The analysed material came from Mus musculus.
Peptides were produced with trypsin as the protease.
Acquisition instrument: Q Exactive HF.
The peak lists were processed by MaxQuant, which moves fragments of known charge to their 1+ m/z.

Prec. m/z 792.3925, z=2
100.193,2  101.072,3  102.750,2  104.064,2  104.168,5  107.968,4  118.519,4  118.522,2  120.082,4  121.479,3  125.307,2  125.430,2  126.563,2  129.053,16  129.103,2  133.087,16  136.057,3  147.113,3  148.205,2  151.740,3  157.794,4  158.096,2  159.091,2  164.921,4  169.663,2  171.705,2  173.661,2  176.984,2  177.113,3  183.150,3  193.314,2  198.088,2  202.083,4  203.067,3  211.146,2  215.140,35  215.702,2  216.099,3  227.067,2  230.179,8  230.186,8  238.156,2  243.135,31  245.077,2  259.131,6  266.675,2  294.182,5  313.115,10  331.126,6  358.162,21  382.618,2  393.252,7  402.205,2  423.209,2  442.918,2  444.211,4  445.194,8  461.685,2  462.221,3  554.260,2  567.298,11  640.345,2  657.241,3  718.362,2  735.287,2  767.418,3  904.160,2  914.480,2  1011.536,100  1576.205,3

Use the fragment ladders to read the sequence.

The precursor, m/z 792.3925 with charge state 2+, has neutral mass 1582.770 Da.

The y series goes from the C-terminus, and its starting value is water plus a proton (19.018):
y1 147.113: +128.095 = K
y2 294.182: +147.069 = F
y3 393.252: +99.070 = V
y 567.298: +174.046 = tentatively S + S
y 767.418: +200.120 = perhaps L/I + S, or T + V (order unknown)
y 914.480: +147.062 = F
y 1011.536: +97.056 = P
Delta mass, final y ion to intact peptide (MH+): 572.24 = an unresolved gap

b ions in order from the N-terminus, measured from a proton (1.007):
b2 243.135: +242.128 = perhaps E + L/I, or K + N (order unknown)
b3 358.162: +115.027 = D
b4 445.194: +87.032 = S

Joining the ladders at b 445.194 and y 1011.536: 128.06 = Q

That gives <242.128>DSQPF<200.120><174.046>VFK; these steps do not settle the rest.

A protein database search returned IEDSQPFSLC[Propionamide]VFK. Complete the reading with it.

IE weighs 242.127, for the gap of 242.128.
SL weighs 200.116, for the gap of 200.120.
C[Propionamide] weighs 174.046, for the gap of 174.046.
Total: 1582.770 Da calculated, 1582.770 Da from the precursor.

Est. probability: 90%
Marked peaks: y1 +K = 147.11 | y2 +F = 294.18 | y3 +V = 393.25 | y4 +C[Propionamide] = 567.30 | y6 +SL = 767.42 | y7 +F = 914.48 | y8 +P = 1011.54 | b2 +IE = 243.14 | b3 +D = 358.16 | b4 +S = 445.19 | y1-H2O = 129.10 | a2 = 215.14 | internal-SQ-H2O = 198.09 | internal-DS = 203.07 | internal-SQ = 216.10 | internal-ED-H2O = 227.07 | internal-ED = 245.08 | internal-DSQ-H2O = 313.12 | internal-DSQ = 331.13 | internal-PFSLC[Propionamide]V = 718.36 | imm Q = 101.07 | imm F = 120.08